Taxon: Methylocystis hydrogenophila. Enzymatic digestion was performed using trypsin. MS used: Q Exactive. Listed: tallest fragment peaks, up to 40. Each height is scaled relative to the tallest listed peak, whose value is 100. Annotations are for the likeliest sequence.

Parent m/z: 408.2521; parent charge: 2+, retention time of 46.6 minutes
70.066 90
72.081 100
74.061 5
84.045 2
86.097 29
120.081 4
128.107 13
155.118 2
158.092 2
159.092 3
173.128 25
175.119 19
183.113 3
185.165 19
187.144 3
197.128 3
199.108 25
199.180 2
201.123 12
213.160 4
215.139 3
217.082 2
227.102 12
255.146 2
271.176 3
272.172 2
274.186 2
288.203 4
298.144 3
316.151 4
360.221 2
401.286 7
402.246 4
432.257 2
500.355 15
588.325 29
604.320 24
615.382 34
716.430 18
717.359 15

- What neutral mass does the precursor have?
  814.490 Da; that is (m/z − 1.00728) times 2.

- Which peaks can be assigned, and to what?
  175.119: y1; 288.203: y2; 401.286: y3; 500.355: y4; 615.382: y5; 716.430: y6; 201.123: b2; 316.151: b3; 158.092: y1-NH3; 271.176: y2-NH3; 183.113: b2-H2O; 173.128: a2; 185.165: int VL-CO; 213.160: int VL; 217.082: int TD; 72.081: imm(V); 74.061: imm(T); 86.097: imm(L/I)

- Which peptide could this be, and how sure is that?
  1. VTDVLLR 99%